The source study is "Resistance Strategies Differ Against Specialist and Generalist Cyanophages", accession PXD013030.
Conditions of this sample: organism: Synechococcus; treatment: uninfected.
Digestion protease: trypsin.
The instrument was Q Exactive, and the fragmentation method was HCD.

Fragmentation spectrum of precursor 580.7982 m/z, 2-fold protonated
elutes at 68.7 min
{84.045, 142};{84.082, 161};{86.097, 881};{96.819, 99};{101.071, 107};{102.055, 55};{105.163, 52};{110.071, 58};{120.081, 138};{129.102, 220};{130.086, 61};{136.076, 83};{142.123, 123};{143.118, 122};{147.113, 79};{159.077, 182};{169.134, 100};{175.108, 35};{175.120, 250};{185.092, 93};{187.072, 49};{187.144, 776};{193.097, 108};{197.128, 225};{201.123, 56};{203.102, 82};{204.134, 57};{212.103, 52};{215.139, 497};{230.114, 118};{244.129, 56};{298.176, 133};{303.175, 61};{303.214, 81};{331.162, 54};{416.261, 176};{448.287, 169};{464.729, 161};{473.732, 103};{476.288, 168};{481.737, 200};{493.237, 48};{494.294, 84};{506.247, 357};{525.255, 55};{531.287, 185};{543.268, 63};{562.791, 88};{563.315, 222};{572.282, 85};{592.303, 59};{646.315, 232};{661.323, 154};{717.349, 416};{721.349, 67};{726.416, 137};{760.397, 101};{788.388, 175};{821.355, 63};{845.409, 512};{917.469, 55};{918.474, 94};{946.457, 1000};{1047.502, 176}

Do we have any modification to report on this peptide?
Yes, this peptide has deamidation on N7.

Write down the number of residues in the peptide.
It contains 11 residues.

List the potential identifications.
ITTGAAN[Deamidated]DLQR
How sure: 0.99

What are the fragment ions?
946.457  y9
86.097  imm(L/I)
187.144  a2
845.409  y8
215.139  b2
717.349  y6
175.120  y1
646.315  y5
197.128  b2-H2O
531.287  y4
159.077  int TG
1047.502  y10
416.261  y3
788.388  y7
464.729  y9-H2O++
84.045  imm(Q-NH3)
298.176  b3-H2O
230.114  int TGA
101.071  imm(Q)
473.732  y9++
185.092  int TT-H2O
572.282  p-NH3++
203.102  int TT
303.175  y2
331.162  int TTGA
212.103  int TGA-H2O
187.072  int AN[Deamidated]
175.108  int TT-CO

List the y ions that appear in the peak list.
y1, y2, y3, y4, y5, y6, y7, y8, y9 and y10.

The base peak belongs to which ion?
The peak at m/z 946.457 is y9: the last 9 residues (TGAANDLQR), charge 1+.